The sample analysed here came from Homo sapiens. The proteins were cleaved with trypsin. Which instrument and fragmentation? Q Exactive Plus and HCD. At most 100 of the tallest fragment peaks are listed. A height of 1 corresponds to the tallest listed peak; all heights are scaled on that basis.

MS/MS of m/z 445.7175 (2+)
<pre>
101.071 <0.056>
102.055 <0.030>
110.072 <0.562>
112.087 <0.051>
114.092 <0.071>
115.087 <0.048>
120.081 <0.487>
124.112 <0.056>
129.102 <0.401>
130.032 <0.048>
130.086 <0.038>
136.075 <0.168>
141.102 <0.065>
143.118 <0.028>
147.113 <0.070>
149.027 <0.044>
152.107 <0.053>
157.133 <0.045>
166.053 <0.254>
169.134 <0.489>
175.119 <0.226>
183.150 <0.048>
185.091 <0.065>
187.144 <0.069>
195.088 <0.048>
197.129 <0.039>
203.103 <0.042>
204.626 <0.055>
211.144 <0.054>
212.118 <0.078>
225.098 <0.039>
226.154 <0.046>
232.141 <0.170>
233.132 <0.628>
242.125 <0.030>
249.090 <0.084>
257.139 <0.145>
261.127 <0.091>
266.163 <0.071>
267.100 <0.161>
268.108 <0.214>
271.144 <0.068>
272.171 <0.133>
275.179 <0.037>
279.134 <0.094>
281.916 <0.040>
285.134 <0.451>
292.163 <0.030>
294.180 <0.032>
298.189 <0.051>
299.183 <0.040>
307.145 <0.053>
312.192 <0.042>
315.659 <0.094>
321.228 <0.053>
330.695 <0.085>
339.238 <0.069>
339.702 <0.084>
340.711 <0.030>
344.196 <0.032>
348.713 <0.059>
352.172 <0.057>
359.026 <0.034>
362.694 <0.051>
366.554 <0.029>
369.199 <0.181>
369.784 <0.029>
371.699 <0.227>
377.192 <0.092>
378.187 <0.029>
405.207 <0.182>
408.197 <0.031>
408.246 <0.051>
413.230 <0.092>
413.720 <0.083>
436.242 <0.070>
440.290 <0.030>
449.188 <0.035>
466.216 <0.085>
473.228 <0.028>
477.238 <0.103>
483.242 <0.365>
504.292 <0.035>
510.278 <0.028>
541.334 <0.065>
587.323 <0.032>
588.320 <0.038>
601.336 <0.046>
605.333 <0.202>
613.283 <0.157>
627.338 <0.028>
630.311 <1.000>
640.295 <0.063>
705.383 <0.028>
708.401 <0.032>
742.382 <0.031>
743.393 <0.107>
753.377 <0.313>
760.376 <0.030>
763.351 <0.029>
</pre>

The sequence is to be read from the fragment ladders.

With m/z 445.7175 and charge 2+, the precursor has a neutral mass of 889.420 Da.

We read the y series from the C-terminus, starting from water plus a proton (19.018):
y1 175.119: +156.101 = R
y2 232.141: +57.022 = G
y3 369.199: +137.058 = H
y4 483.242: +114.043 = N
y5 630.311: +147.069 = F
y6 743.393: +113.082 = L/I
How far from the last y ion to MH+? 147.03 = M(+15.99)

b ladder, read from the N-terminal end, beginning with a proton (1.007):
b2 261.127: +260.120 = a mass that would fit L/I + M(+15.99), or P + Y
b3 408.197: +147.070 = F

The match is the peptide M(ox)IFNHGR. Its calculated mass is 889.423 Da. These steps cannot tell L from I.

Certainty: 99%
Explained peaks: y5 (630.311), a2 (233.132), immonium H (110.072), immonium F (120.081), y4 (483.242), y1 (175.119), y3 (369.199), y2 (232.141), y5-NH3 (613.283), y6 (743.393), y5++ (315.659), b2 (261.127), y4-NH3 (466.216), precursor-CH4SO++ (413.720), y3-NH3 (352.172), y5-NH3++ (307.145), immonium R-NH3 (112.087), b2-CH4SO (197.129), b3-CH4SO (344.196), b3 (408.197), y4++ (242.125)